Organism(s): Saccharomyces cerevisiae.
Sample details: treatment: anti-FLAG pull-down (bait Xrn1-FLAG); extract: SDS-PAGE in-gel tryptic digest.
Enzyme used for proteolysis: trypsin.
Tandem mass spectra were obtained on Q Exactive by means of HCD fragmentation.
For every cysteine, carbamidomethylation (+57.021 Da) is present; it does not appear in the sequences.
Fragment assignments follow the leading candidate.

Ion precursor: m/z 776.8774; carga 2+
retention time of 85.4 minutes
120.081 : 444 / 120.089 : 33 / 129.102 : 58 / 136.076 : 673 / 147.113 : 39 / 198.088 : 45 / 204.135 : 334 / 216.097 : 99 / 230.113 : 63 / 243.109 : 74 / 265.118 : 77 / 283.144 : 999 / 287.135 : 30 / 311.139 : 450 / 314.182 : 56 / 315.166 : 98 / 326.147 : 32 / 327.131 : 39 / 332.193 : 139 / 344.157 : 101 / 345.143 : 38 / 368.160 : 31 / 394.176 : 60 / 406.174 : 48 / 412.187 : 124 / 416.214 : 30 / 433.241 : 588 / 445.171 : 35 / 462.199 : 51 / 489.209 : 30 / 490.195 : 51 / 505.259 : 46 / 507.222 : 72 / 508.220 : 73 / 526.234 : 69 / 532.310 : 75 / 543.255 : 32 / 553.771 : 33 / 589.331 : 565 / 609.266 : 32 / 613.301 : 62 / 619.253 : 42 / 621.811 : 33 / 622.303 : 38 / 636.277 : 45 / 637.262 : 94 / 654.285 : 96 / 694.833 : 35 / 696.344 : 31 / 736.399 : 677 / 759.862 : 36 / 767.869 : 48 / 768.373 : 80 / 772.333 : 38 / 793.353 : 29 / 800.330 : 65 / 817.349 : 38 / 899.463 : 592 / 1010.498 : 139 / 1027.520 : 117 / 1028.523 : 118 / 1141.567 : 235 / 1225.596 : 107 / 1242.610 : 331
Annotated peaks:
| m/z | ion |
|---|---|
| 120.081 | immonium F |
| 129.102 | y1-H2O |
| 136.076 | immonium Y |
| 147.113 | y1 |
| 198.088 | TN-H2O internal |
| 204.135 | y2 |
| 216.097 | TN internal |
| 230.113 | TQ internal |
| 243.109 | NQ internal |
| 265.118 | YT internal |
| 283.144 | a2 |
| 287.135 | TQG internal |
| 311.139 | b2 |
| 314.182 | y3-H2O |
| 315.166 | y3-NH3 |
| 326.147 | TNQ-H2O internal |
| 332.193 | y3 |
| 344.157 | TNQ internal |
| 368.160 | YFG internal |
| 394.176 | b3-H2O |
| 406.174 | NQY internal |
| 412.187 | b3 |
| 416.214 | y4-NH3 |
| 433.241 | y4 |
| 505.259 | y9-H2O++ |
| 507.222 | YTNQ internal |
| 508.220 | b4-H2O |
| 526.234 | b4 |
| 532.310 | y5 |
| 589.331 | y6 |
| 613.301 | y11-NH3++ |
| 621.811 | y11++ |
| 636.277 | b5-H2O |
| 637.262 | b5-NH3 |
| 654.285 | b5 |
| 694.833 | y12-NH3++ |
| 736.399 | y7 |
| 767.869 | parent-H2O++ |
| 768.373 | parent-H2O++ iso1 |
| 800.330 | b6-NH3 |
| 817.349 | b6 |
| 899.463 | y8 |
| 1010.498 | y9-NH3 |
| 1027.520 | y9 |
| 1028.523 | y9 iso1 |
| 1141.567 | y10 |
| 1225.596 | y11-NH3 |
| 1242.610 | y11 |
Proposed peptides: {"FYTNQYFGVTQGK": "99%"}
Monoisotopic mass: 1551.7358 Da
Precursor error: +2.9 ppm
Intensity explained: 94%
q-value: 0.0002
Species: Saccharomyces cerevisiae
Order not fixed by the main ion series: F1-Y2